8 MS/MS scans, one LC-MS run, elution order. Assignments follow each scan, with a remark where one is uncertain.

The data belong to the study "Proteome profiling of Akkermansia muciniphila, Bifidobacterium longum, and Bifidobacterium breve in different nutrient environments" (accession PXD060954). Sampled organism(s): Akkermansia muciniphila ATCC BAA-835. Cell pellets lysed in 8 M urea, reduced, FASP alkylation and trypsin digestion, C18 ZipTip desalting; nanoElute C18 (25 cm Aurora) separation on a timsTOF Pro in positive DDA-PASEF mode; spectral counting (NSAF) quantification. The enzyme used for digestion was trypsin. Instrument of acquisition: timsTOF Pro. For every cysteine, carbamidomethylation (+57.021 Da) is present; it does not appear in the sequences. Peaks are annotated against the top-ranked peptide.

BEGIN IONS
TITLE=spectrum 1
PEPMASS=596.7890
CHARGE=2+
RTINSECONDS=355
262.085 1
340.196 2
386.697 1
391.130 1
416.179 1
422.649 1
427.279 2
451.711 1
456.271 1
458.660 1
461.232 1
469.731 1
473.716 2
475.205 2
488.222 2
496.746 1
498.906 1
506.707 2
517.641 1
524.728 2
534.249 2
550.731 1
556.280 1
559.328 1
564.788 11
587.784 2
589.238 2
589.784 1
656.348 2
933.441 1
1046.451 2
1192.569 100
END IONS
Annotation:
564.788  prec-CH4SO²⁺
587.784  prec-H2O²⁺
656.348  b6
1046.451  b9
1192.569  prec
Proposed sequence: RGQISNM(ox)ENK
How sure: about even, 60%
Next best: something unlisted (about even, 40%)

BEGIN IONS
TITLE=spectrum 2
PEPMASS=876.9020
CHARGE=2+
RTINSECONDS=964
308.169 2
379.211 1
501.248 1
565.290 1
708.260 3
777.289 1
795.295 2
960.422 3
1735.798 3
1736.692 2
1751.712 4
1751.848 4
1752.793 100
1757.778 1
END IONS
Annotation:
308.169  b3
379.211  b4
501.248  y3
565.290  b5
1752.793  prec
Proposed sequence: HGIAWESVEGADYYR
How sure: highly likely, 90%
Next best: none in contention
Protein's organism: Akkermansia muciniphila

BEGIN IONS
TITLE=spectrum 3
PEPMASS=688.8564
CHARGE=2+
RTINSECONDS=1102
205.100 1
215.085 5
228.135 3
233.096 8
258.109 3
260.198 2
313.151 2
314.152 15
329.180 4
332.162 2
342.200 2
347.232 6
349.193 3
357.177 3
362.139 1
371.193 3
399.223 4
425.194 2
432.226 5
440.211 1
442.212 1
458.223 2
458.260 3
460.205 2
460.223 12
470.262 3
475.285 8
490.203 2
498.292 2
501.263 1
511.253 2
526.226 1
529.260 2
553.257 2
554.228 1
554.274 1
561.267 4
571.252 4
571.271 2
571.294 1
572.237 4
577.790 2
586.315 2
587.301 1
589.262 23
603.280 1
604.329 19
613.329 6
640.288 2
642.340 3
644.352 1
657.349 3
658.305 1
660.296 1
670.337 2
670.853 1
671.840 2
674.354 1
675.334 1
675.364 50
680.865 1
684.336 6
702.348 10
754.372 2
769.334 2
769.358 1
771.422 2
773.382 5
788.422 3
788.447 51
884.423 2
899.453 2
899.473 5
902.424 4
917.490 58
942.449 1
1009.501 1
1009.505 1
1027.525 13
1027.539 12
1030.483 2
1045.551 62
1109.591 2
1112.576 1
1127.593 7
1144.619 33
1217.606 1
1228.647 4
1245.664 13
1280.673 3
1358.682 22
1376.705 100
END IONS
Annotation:
205.100  a2
215.085  b2-H2O
228.135  VQ internal
233.096  b2
258.109  QE internal
260.198  y2
314.152  b3-H2O
329.180  y6-H2O²⁺
332.162  b3
347.232  y3
357.177  VQE internal
371.193  QEI internal
432.226  a4
442.212  b4-H2O
458.223  TVQE internal
458.260  y4-NH3
460.223  b4
470.262  VQEI internal
475.285  y4
561.267  a5
571.252  b5-H2O
572.237  b5-NH3
586.315  y5-H2O
587.301  y5-NH3
589.262  b5
604.329  y5
657.349  y6-H2O
674.354  a6
675.364  y6
684.336  b6-H2O
702.348  b6
771.422  y7-NH3
773.382  b7
788.447  y7
884.423  b8-H2O
899.473  y8-H2O
902.424  b8
917.490  y8
1027.539  y9-H2O
1030.483  b9
1045.551  y9
1127.593  y10-NH3
1144.619  y10
1228.647  y11-NH3
1245.664  y11
1376.705  prec
Proposed sequence: MTVQEIAEQSLK
How sure: almost certain, 99%
Next best: none in contention
Probably co-isolated: DLIGVMGVKPIHVM(ox)SPAER/3 at m/z 689.03, with b3 342.200, b4 399.223, b5 498.292, y8 942.449, y11 1280.673

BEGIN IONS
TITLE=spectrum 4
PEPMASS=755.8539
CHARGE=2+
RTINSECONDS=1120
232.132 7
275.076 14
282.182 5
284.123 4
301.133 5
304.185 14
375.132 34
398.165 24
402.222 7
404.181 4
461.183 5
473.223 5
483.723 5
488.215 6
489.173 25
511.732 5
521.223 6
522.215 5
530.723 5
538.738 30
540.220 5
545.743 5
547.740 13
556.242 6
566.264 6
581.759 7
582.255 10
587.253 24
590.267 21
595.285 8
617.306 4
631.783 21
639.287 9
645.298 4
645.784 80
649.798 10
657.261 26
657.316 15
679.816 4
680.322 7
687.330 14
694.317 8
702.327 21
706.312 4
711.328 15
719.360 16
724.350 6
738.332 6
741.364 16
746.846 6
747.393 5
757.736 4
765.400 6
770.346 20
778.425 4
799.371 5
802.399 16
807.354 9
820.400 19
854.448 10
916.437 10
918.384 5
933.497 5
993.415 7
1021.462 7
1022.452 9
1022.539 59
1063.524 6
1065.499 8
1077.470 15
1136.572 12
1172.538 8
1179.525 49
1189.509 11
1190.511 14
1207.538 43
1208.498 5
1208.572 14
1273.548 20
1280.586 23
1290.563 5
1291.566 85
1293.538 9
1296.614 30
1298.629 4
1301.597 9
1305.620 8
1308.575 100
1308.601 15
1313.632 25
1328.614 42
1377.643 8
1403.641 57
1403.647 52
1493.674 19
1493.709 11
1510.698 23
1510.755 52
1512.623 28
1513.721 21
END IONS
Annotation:
282.182  PAI internal
304.185  y3
375.132  b3
461.183  a4
489.173  b4
645.784  b11-H2O²⁺
657.261  b6
702.327  b12-H2O²⁺
711.328  b12²⁺
719.360  PAIHNW internal
741.364  y6
746.846  prec-H2O²⁺
770.346  b7
854.448  y7
1022.539  y9
1136.572  y10
1189.509  b10-H2O
1190.511  b10-H2O isotope
1280.586  a11
1290.563  b11-H2O
1296.614  y11
1308.575  b11
1403.647  b12-H2O
1510.698  prec
Proposed sequence: DVCNPAIHNWTIA
How sure: almost certain, 99%
Next best: none in contention
Protein's organism: Akkermansia muciniphila

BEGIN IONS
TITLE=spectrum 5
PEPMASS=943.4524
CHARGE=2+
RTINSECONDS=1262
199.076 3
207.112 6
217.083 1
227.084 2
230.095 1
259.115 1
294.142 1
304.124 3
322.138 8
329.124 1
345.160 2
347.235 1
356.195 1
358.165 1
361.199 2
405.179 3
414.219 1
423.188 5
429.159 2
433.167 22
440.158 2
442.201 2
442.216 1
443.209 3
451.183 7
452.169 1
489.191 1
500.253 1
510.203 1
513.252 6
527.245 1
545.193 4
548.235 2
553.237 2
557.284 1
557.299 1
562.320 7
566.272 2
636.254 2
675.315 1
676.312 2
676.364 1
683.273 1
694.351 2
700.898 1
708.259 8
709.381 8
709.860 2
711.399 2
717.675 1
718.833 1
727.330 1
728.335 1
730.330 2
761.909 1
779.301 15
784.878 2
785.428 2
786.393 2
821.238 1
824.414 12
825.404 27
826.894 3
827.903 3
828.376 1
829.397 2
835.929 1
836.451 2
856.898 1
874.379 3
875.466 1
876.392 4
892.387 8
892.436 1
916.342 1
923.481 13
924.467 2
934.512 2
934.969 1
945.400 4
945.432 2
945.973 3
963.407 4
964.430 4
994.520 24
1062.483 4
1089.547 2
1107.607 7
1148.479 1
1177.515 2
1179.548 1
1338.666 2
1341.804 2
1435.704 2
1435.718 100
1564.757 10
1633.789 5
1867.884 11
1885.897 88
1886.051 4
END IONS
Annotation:
207.112  a2
217.083  SE internal
294.142  a3
304.124  b3-H2O
322.138  b3
329.124  PCA internal
345.160  CAL internal
423.188  a4
433.167  b4-H2O
451.183  b4
513.252  PCALA internal
548.235  b5
562.320  y6
708.259  b6
709.381  y7
709.860  y14-NH3²⁺
779.301  b7
824.414  y8
874.379  b8-H2O
892.387  b8
923.481  y9
945.400  b9-H2O
963.407  b9
994.520  y10
1062.483  b10
1107.607  y11
1177.515  b11
1338.666  y13
1435.718  y14
1564.757  y15
1633.789  y16-H2O
1885.897  prec
Proposed sequence: SFSEPCALAVDFGGTSIK
How sure: almost certain, 99%
Next best: none in contention
Protein's organism: Akkermansia muciniphila

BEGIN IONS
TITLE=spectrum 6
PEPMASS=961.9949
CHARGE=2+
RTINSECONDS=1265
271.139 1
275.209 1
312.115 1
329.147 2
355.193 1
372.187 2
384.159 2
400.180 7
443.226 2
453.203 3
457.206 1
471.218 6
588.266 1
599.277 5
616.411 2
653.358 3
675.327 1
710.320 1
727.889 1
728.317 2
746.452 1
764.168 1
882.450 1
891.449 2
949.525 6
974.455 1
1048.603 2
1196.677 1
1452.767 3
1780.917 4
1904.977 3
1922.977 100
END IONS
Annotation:
271.139  b3
275.209  y2
329.147  AQE internal
372.187  a4
400.180  b4
443.226  a5
453.203  b5-H2O
471.218  b5
599.277  b7
616.411  y5
710.320  b8-H2O
728.317  b8
882.450  y16-NH3²⁺
949.525  y8
974.455  b10
1048.603  y9
1452.767  y13
1780.917  y16
1922.977  prec
Proposed sequence: AAQEAGAEFVGFEDLIKK
How sure: almost certain, 99%
Next best: none in contention
Protein's organism: Akkermansia muciniphila

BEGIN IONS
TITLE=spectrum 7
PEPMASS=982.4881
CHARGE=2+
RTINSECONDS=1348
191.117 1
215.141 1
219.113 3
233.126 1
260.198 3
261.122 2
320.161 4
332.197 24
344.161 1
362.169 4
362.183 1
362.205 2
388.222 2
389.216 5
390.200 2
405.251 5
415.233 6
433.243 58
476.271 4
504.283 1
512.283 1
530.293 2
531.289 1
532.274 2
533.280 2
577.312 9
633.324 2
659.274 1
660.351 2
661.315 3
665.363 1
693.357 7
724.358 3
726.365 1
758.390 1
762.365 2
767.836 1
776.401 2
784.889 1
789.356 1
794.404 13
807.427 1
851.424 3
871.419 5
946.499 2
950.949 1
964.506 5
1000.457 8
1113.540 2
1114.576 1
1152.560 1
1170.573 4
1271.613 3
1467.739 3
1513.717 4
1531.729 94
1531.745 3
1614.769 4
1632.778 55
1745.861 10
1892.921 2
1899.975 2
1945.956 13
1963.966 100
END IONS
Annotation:
191.117  a2
219.113  b2
233.126  PY-CO internal
260.198  y2
261.122  PY internal
332.197  b3
344.161  TPY-H2O internal
362.169  TPY internal
362.205  FIT internal
390.200  IEF internal
405.251  a4
415.233  b4-H2O
433.243  b4
476.271  y4
512.283  b5-H2O
530.293  b5
532.274  PYTGI internal
577.312  y5
660.351  y6-CH4SO
661.315  PYTGIE internal
665.363  a6
693.357  b6
724.358  y6
776.401  b7-H2O
794.404  b7
807.427  y7-CH4SO
851.424  b8
871.419  y7
946.499  b9-H2O
964.506  b9
1000.457  y8
1113.540  y9
1152.560  y10-H2O
1170.573  y10
1271.613  y11
1467.739  y13-CH4SO
1513.717  y13-H2O
1531.729  y13
1614.769  y14-H2O
1632.778  y14
1745.861  y15
1892.921  y16
1963.966  prec
Proposed sequence: AFITPYTGIEFM(ox)TSELK
How sure: almost certain, 99%
Next best: none in contention
Protein's organism: Akkermansia muciniphila

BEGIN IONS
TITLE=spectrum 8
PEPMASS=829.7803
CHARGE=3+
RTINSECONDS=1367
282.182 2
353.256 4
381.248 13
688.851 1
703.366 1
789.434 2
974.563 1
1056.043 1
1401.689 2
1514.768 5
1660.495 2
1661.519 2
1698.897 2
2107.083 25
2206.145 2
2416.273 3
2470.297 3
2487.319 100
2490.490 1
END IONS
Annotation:
282.182  b3
353.256  a4
381.248  b4
789.434  y7
1401.689  b14
1514.768  b15
1698.897  b17
2107.083  y20
2206.145  y21
2416.273  y23
2487.319  prec
Proposed sequence: APLVPTTPHMGNANIALTEIIEGK
How sure: highly likely, 90%
Next best: none in contention
Protein's organism: Akkermansia muciniphila